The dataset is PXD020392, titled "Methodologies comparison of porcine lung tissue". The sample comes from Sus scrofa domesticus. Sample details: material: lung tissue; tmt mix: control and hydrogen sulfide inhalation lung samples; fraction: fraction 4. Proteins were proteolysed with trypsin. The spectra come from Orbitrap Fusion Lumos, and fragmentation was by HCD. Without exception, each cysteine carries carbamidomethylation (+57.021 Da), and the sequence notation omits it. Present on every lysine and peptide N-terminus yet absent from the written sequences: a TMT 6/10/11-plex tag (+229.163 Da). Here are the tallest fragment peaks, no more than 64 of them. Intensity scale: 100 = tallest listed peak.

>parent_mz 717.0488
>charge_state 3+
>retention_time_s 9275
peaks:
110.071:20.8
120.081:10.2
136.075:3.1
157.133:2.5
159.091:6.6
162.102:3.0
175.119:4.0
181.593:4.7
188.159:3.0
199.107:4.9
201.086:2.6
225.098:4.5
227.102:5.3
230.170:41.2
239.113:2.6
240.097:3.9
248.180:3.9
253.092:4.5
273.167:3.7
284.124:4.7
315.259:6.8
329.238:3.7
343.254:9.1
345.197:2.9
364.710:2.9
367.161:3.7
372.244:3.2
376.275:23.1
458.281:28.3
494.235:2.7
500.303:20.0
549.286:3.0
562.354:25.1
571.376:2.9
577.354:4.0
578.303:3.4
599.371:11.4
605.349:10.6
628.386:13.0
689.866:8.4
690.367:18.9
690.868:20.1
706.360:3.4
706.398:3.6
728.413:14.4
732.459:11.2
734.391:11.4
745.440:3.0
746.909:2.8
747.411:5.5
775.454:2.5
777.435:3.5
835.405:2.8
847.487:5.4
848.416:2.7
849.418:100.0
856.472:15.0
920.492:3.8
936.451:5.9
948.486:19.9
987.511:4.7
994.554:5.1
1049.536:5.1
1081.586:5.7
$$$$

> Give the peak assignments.
m/z 175.119: y1
m/z 578.303: y5
m/z 706.360: y6
m/z 835.405: y7
m/z 936.451: y8
m/z 1049.536: y9
m/z 372.244: b2
m/z 500.303: b3
m/z 599.371: b4
m/z 728.413: b5
m/z 856.472: b6
m/z 987.511: b7
m/z 181.593: y3-NH3^2
m/z 571.376: a4
m/z 120.081: Imm-F
m/z 230.170: intact tag

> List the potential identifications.
#1 AAQVEQMLLTEQAQFGR (confident, 99%)
Looks chimeric with: IDFEDVIAEPEGTHSFDGIWK (4+), giving y1 376.275, b2 458.281, y2 562.354, b3 605.349, y4 732.459, b4 734.391, y5 847.487, b5 849.418, b6 948.486, y6 994.554, y7 1081.586